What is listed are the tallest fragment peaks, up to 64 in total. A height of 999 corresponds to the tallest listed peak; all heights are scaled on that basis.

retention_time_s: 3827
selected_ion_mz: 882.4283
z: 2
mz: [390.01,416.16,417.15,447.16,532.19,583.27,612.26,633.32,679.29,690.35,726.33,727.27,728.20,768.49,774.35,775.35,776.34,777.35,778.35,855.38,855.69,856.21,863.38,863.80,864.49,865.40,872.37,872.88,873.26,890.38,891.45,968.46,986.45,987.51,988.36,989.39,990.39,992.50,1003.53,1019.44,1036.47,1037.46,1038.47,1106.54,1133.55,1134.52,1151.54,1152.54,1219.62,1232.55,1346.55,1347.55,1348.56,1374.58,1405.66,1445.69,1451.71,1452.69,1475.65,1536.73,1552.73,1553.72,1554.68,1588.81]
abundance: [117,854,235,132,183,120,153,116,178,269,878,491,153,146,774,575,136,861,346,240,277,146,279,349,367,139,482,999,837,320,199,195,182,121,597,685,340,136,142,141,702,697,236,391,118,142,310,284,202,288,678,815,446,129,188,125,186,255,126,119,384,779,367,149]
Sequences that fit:
  ATSVGEINEAIM(+15.99)AAAN(+0.98)GK - 0.95
Elemental formula: C72H122N20O29S
Share of listed intensity explained: 22%
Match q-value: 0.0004
Order taken from the database: A1-V4, A10-I11, N16-K18
Matched peaks: y4 (390.01), y6 (532.19), y7 (679.29), y9 (863.38), y10 (992.50), y11 (1106.54), y12 (1219.62), y14 (1405.66), b5 (416.16), b12 (1232.55), b14 (1374.58), b15 (1445.69), y8-H2O (774.35), parent-H2O 2+ (873.26), b5 isotope (417.15)

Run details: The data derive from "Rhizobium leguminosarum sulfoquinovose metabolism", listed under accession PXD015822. The sample under study is from Rhizobium cf. leguminosarum. The sample: material: whole cell lysate; treatment: sulfoquinovose. The peptides come from proteins digested with trypsin. Acquired on LTQ Orbitrap Elite with CID. Expect fragment mass errors of up to 0.5 m/z.